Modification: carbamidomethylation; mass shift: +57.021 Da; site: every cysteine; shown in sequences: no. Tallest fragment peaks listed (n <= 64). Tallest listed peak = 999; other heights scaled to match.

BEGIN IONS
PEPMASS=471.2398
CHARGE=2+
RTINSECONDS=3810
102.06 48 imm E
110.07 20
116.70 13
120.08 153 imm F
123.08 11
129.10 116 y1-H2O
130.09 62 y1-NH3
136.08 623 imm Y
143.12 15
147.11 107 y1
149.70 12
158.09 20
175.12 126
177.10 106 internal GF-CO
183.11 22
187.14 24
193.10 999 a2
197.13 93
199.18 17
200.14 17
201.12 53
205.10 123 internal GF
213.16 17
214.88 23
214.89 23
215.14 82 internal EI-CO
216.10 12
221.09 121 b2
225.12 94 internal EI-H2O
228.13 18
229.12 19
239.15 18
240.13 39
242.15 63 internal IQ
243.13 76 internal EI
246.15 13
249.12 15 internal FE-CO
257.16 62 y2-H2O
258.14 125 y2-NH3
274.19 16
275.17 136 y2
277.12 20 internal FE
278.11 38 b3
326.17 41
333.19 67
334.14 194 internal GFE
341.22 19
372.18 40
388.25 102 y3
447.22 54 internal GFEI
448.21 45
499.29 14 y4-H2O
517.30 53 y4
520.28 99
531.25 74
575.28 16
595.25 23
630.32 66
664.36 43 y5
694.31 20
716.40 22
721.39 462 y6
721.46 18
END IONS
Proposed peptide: GYGFEIQK
Reliability: secure, 99%
Other candidates: none
Formula: C44H64N10O13 | Theoretical neutral mass: 940.4654 Da | Error: -0.4 ppm | Matched intensity: 77% | Bond coverage: 6 of 7 | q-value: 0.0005 | From protein: ADAM 17-like protease (Tace, A0A2B4SEW7) | Position in protein: 267-274 | Neutral mass: 940.465 Da
Looks chimeric with: KYDIPVVM[Oxidation]DSAR (3+), giving y1 175.12, y2 246.15, y3 333.19, y4 448.21, b4 520.28, y5 595.25, y6 694.31, b6 716.40

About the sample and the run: The protein sample was treated with trypsin for digestion. Instrument of acquisition: Q Exactive HF.